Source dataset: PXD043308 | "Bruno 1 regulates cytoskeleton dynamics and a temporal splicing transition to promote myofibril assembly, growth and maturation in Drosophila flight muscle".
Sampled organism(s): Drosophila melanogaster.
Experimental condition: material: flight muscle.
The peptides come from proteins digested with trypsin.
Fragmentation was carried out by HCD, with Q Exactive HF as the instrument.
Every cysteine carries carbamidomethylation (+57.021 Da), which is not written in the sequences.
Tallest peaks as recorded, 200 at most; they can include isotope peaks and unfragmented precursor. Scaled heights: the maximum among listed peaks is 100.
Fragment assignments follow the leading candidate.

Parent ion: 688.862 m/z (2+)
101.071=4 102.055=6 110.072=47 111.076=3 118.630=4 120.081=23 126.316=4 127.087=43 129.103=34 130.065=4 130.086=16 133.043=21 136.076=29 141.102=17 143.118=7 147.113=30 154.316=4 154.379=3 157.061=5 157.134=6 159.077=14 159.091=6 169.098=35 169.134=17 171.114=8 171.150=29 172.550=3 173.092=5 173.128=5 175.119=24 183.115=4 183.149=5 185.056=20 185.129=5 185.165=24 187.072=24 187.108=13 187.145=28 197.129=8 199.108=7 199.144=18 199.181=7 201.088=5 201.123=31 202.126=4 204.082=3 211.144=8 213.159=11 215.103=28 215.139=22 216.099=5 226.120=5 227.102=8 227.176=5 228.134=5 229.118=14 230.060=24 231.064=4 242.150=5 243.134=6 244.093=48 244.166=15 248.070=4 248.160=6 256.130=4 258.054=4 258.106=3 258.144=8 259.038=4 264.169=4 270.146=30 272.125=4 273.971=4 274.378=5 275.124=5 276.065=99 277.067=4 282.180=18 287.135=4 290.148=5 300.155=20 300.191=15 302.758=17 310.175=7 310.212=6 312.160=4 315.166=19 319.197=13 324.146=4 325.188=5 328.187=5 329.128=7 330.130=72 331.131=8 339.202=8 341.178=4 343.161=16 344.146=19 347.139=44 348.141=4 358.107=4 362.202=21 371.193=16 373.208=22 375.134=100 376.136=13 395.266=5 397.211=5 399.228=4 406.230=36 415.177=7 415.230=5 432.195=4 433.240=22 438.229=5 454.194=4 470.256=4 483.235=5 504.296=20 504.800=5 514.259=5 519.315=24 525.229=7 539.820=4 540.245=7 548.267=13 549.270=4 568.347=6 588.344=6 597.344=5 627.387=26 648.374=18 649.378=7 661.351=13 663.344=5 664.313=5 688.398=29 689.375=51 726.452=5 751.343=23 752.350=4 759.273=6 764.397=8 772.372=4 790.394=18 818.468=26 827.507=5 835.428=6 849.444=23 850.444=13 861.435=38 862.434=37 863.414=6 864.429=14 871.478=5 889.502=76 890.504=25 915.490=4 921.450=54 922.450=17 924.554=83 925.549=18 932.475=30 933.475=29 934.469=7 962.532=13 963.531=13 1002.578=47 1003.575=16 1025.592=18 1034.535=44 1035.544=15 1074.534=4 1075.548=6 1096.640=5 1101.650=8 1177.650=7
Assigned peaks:
mz,ion
147.113,y(1)
248.160,y(2)
319.197,y(3)
406.230,y(4)
519.315,y(5)
818.468,y(8)
889.502,y(9)
1002.578,y(10)
1101.650,y(11)
276.065,b(2)
375.134,b(3)
129.103,y(1)-H2O
130.086,y(1)-NH3
871.478,y(9)-H2O
258.054,b(2)-H2O
133.043,a(1)
248.070,a(2)
347.139,a(3)
300.155,int EGI
328.187,int DVI
371.193,int IAEG
373.208,int ISAT
102.055,immonium E
277.067,b(2) M+1
348.141,a(3) M+1
376.136,b(3) M+1
890.504,y(9) M+1
1003.575,y(10) M+1
Best candidate: CDVIAEGIISATK, 99%
PTMs: only the fixed ones
Formula: C58H101N15O21S
Backbone bonds with an ion: 9 of 12
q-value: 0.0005
Protein: Succinate--CoA ligase [ADP-forming] subunit beta, mitochondrial (ScsbetaA, Q95U38)
Residues: 370-382
Species: Drosophila melanogaster
Observed mass: 1375.709 Da
Probable co-eluting peptide: VDDLAAELDASQK [z=2] - b(2) 215.103, b(3) 330.130, y(3) 362.202, y(4) 433.240, y(5) 548.267, y(6) 661.351, y(7) 790.394, y(8) 861.435, y(9) 932.475